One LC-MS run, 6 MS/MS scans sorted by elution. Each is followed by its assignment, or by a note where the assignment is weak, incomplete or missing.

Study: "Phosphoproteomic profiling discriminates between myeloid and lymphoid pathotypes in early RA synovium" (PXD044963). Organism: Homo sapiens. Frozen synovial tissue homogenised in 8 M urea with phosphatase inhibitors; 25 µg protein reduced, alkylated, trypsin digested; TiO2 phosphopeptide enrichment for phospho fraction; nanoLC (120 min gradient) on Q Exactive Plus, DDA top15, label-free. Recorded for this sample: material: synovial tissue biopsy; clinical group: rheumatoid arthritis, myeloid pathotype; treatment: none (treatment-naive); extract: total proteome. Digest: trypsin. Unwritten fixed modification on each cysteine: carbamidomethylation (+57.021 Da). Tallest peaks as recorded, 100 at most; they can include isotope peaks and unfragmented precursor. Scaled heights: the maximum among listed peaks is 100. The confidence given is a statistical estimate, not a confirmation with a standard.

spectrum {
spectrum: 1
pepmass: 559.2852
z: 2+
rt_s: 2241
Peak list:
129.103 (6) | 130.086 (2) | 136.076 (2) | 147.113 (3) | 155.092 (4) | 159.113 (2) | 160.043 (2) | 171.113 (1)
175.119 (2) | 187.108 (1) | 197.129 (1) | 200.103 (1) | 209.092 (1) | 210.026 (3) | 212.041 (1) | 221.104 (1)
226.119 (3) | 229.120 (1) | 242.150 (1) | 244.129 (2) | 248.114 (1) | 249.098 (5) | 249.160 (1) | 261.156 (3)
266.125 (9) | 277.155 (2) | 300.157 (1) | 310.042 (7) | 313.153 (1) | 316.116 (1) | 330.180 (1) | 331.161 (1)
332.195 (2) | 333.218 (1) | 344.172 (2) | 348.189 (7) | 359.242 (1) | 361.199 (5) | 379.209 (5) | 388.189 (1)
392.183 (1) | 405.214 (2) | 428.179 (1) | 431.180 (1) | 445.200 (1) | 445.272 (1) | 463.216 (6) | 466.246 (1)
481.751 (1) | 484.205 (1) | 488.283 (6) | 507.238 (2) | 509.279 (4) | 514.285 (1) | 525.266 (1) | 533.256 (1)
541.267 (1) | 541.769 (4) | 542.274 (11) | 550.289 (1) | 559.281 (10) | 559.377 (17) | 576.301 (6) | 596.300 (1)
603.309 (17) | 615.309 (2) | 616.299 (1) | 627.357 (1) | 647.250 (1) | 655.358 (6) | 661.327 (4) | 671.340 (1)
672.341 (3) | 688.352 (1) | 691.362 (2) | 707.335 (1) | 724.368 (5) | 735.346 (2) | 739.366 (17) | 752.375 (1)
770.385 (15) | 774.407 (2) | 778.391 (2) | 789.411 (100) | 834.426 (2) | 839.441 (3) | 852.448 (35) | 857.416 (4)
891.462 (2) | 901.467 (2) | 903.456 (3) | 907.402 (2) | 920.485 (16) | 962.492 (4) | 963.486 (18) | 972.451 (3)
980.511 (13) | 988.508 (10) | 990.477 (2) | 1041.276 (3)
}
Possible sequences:
#1 HQLYLDSNK 99%
Ion assignments:
147.113 y1+ +K
261.156 y2+ +N
348.189 y3+ +S
463.216 y4+ +D
576.301 y5+ +L
739.366 y6+ +Y
852.448 y7+ +L
980.511 y8+ +Q
266.125 b2+ +HQ
379.209 b3+ +L
542.274 b4+ +Y
655.358 b5+ +L
770.385 b6+ +D
857.416 b7+ +S
129.103 y1-H2O+
130.086 y1-NH3+
244.129 y2-NH3+
330.180 y3-H2O+
331.161 y3-NH3+
962.492 y8-H2O+
963.486 y8-NH3+
481.751 y8-H2O++
248.114 b2-H2O+
249.098 b2-NH3+
361.199 b3-H2O+
752.375 b6-H2O+
229.120 int(LD)
242.150 int(QL)
249.160 int(LY-CO)
277.155 int(LY)
392.183 int(YLD)
405.214 int(QLY)
136.076 imm Y

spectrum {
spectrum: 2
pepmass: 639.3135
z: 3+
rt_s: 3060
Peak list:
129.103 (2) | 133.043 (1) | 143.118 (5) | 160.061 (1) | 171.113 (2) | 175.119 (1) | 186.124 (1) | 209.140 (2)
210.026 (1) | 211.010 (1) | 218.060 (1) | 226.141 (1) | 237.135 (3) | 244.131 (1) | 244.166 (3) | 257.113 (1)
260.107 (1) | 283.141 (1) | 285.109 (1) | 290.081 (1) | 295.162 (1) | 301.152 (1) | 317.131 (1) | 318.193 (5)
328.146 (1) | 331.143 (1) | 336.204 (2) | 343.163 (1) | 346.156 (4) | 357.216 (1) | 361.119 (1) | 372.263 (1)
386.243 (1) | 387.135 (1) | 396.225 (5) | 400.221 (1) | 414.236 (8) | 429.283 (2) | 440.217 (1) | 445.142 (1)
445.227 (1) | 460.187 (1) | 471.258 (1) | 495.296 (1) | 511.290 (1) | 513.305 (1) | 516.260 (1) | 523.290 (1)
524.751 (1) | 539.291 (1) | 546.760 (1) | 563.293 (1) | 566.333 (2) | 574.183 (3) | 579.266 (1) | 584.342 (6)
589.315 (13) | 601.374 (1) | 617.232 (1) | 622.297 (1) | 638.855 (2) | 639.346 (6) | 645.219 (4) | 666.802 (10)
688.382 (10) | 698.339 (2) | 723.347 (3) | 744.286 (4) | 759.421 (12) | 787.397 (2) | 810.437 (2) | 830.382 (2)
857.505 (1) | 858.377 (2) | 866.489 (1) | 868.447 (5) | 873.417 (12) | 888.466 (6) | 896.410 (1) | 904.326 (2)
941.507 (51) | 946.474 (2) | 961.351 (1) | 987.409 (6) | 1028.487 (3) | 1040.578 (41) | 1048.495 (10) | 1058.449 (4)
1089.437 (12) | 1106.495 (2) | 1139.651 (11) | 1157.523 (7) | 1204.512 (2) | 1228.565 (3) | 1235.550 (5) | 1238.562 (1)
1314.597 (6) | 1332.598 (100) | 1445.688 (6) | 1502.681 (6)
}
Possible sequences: unidentified

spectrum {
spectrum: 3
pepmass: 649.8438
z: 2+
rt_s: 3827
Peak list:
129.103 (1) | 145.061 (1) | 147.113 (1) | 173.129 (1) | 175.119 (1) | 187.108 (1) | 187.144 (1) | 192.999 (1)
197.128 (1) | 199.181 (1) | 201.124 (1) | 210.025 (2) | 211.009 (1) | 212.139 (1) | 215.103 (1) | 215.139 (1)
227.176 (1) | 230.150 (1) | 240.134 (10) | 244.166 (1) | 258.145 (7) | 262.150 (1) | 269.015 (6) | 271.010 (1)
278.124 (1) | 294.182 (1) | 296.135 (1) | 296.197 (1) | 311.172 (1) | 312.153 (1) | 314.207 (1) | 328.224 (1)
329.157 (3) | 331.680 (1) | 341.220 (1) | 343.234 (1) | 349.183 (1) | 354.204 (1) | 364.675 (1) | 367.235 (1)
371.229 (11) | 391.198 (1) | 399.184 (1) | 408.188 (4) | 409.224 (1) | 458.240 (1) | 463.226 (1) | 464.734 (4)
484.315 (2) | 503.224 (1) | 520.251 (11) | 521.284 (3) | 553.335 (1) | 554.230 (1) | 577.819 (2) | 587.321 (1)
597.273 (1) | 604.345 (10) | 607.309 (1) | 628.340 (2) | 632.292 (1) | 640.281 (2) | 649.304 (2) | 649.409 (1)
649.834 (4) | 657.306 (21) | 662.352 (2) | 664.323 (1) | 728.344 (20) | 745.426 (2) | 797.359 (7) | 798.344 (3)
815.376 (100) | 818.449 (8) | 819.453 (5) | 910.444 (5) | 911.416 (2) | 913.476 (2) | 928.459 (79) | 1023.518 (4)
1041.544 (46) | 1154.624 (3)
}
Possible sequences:
#1 (+43.01)-TILISAHGNSSR 85%
Ion assignments:
175.119 y1+ +R
262.150 y2+ +S
349.183 y3+ +S
463.226 y4+ +N
520.251 y5+ +G
657.306 y6+ +H
329.157 y6++
728.344 y7+ +A
364.675 y7++
815.376 y8+ +S
408.188 y8++
928.459 y9+ +I
464.734 y9++
1041.544 y10+ +L
1154.624 y11+ +I
577.819 y11++
145.061 b1+ +(+43.01)-T
258.145 b2+ +I
371.229 b3+ +L
484.315 b4+ +I
503.224 y5-NH3+
640.281 y6-NH3+
797.359 y8-H2O+
798.344 y8-NH3+
399.184 y8-H2O++
910.444 y9-H2O+
240.134 b2-H2O+
553.335 b5-H2O+
818.449 b8-H2O+
230.150 a2+
343.234 a3+
173.129 int(IS-CO)
199.181 int(IL-CO)
201.124 int(IS)
227.176 int(IL)
278.124 int(SAH-H2O)
296.135 int(SAH)
296.197 int(LIS-H2O)
314.207 int(LIS)
819.453 b8-H2O+ iso1

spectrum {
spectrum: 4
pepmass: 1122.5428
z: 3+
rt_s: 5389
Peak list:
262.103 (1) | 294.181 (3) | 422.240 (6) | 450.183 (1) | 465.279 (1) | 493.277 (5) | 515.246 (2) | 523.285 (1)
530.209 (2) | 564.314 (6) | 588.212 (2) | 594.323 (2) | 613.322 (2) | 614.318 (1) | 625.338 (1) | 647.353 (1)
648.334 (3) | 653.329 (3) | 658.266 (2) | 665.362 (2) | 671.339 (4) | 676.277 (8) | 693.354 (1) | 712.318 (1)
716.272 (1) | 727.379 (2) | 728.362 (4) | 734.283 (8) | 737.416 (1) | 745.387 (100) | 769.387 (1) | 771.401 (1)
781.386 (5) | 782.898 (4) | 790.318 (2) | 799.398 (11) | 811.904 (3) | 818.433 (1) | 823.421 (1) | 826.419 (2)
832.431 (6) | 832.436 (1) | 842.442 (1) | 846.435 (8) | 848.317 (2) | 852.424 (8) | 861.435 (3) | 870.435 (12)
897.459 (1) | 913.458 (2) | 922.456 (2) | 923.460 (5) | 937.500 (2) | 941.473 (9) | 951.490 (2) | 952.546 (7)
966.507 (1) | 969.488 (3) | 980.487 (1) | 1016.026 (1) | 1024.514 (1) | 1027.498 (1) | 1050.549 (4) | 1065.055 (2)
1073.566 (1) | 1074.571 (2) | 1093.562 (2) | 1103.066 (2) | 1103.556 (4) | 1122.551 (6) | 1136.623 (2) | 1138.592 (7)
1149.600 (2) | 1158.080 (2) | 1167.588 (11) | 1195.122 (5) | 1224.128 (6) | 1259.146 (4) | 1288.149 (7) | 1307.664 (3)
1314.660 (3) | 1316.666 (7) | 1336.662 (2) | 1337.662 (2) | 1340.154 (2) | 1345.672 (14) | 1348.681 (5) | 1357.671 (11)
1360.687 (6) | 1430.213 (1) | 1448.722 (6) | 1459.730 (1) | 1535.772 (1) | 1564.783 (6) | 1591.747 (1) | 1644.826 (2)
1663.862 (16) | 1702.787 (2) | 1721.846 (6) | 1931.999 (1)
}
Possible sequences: unidentified

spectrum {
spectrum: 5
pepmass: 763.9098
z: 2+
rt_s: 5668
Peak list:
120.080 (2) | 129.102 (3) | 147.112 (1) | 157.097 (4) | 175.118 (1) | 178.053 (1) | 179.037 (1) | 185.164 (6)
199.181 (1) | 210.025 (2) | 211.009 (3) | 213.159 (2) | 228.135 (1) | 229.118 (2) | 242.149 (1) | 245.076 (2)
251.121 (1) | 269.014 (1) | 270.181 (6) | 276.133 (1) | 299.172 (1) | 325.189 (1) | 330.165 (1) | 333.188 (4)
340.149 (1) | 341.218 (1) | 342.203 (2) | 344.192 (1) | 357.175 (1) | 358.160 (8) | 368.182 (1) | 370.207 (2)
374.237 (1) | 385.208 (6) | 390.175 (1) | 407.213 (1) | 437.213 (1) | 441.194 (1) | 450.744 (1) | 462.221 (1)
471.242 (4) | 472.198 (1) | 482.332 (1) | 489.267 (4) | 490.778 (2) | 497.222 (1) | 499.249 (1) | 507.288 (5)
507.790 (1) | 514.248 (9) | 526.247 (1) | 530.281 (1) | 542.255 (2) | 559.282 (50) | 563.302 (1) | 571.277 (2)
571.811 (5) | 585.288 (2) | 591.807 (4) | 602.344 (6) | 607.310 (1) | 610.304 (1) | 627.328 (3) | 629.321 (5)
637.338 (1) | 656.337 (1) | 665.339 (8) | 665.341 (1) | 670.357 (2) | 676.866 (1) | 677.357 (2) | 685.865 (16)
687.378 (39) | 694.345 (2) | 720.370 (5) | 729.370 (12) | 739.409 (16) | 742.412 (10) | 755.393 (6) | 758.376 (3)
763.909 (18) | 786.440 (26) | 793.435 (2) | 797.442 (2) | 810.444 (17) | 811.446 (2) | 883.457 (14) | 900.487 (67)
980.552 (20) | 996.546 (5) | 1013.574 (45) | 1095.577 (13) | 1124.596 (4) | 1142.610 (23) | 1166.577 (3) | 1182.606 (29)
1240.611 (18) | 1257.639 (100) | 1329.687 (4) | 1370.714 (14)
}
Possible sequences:
#1 (+43.01)-IIDELNVKPEGTR 65%
Ion assignments:
175.118 y1+ +R
333.188 y3+ +GT
559.282 y5+ +PE
687.378 y6+ +K
344.192 y6++
786.440 y7+ +V
900.487 y8+ +N
450.744 y8++
1013.574 y9+ +L
507.288 y9++
1142.610 y10+ +E
571.811 y10++
1257.639 y11+ +D
629.321 y11++
1370.714 y12+ +I
685.865 y12++
157.097 b1+ +(+43.01)-I
270.181 b2+ +I
385.208 b3+ +D
514.248 b4+ +E
627.328 b5+ +L
542.255 y5-NH3+
670.357 y6-NH3+
883.457 y8-NH3+
996.546 y9-NH3+
1124.596 y10-H2O+
563.302 y10-NH3++
1240.611 y11-NH3+
677.357 y12-NH3++
129.102 a1+
755.393 precursor-NH3++
763.909 precursor++
228.135 int(LN)
229.118 int(ID)
245.076 int(DE)
340.149 int(IDE-H2O)
357.175 int(ELN)
358.160 int(IDE)
471.242 int(IDEL)
507.790 y9++ iso1

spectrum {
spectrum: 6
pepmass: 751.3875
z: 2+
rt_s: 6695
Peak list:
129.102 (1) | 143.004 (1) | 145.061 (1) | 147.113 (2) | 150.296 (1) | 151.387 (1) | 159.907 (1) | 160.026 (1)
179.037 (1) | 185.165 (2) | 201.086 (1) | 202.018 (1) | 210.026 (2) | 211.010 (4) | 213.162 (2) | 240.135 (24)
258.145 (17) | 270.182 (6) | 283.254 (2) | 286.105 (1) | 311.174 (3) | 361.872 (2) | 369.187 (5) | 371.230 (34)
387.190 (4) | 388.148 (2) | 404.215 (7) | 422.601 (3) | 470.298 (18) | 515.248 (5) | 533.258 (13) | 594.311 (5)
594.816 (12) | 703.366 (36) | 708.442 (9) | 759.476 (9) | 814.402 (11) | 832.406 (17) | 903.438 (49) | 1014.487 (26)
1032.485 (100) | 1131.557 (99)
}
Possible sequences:
#1 (+43.01)-TLLVEAEGIEQEK 90%
Ion assignments:
147.113 y1+ +K
404.215 y3+ +QE
533.258 y4+ +E
703.366 y6+ +GI
832.406 y7+ +E
903.438 y8+ +A
1032.485 y9+ +E
1131.557 y10+ +V
145.061 b1+ +(+43.01)-T
258.145 b2+ +L
371.230 b3+ +L
470.298 b4+ +V
129.102 y1-H2O+
387.190 y3-NH3+
515.248 y4-H2O+
814.402 y7-H2O+
240.135 b2-H2O+
185.165 int(LV-CO)
201.086 int(EA)
213.162 int(LV)